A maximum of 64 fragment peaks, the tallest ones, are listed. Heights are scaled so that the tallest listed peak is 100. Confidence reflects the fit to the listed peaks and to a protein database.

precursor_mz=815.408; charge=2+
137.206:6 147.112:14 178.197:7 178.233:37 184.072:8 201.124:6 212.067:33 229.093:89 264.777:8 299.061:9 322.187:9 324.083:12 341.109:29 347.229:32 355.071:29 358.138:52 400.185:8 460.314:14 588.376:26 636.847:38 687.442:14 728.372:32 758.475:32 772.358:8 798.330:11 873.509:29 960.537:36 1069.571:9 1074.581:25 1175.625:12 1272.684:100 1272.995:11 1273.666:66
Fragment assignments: y(1) +K 147.112, y(3) +SI 347.229, y(4) +I 460.314, y(5) +Q 588.376, y(6) +V 687.442, y(7) +A 758.475, y(8) +N[+0.9840] 873.509, y(9) +S 960.537, y(10) +N 1074.581, y(11) +T 1175.625, y(12) +P 1272.684, y(12)++ 636.847, b(2) +NN 229.093, b(3) +E 358.138, b(2)-NH3 212.067, b(3)-NH3 341.109, int. IS 201.124, int. PTNS 400.185
Likeliest peptide: NNEPTNSN[+0.9840]AVQISIK
Certainty: high
Other possibilities: none
Modifications: deamidation on N8
Molecular formula: C67H112N20O27
Calculated monoisotopic mass: 1628.8006 Da
Explained intensity: 69%
Bonds covered: 12 of 14
From protein: Immunoglobulin-binding protein 1 (LOC113496598, A0A7E5VU46)
Location: 33-47
Measured neutral mass: 1628.801 Da

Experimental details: Organisms in this study: Spodoptera frugiperda and Trichoplusia ni. Digestion: trypsin. The software merged each recognised isotope cluster into one peak at charge 1.